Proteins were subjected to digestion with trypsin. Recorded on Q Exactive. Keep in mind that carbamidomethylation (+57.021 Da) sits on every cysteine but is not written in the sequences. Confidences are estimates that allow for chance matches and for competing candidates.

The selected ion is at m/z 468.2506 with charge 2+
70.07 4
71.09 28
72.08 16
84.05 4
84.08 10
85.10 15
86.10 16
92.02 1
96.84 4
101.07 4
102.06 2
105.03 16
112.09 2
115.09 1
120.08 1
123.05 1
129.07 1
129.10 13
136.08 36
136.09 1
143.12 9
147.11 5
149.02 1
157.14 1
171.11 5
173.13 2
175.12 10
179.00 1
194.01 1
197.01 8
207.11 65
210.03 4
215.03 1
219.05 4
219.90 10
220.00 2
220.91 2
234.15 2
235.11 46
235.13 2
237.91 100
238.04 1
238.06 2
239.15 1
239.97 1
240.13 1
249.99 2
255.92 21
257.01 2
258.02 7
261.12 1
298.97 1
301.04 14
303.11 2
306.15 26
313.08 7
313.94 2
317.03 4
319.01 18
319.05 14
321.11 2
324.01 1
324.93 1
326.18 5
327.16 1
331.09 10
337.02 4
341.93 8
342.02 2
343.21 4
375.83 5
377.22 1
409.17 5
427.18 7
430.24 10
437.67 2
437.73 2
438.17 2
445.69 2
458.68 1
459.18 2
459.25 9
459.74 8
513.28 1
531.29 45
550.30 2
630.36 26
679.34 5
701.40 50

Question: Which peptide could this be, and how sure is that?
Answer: AYAVTSPAR
Match probability: 99%
Next best: n/a

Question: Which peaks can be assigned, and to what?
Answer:
70.07  Imm-P
72.08  Imm-V
112.09  Imm-R-NH3
136.08  Imm-Y
143.12  internal AV-CO
171.11  internal AV
175.12  y1
207.11  a2
235.11  b2
306.15  b3
326.18  y3-NH3
343.21  y3
430.24  y4
459.25  precursor-H2O++
459.74  precursor-NH3++
513.28  y5-H2O
531.29  y5
630.36  y6
701.40  y7

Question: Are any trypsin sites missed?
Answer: No missed cleavages.

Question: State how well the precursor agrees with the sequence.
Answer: The error is -0.6 ppm relative to the theoretical m/z of 468.2509.

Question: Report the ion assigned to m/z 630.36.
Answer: The ion y6 gives the peak at m/z 630.36; it corresponds to the last 6 residues (VTSPAR), charge 1+.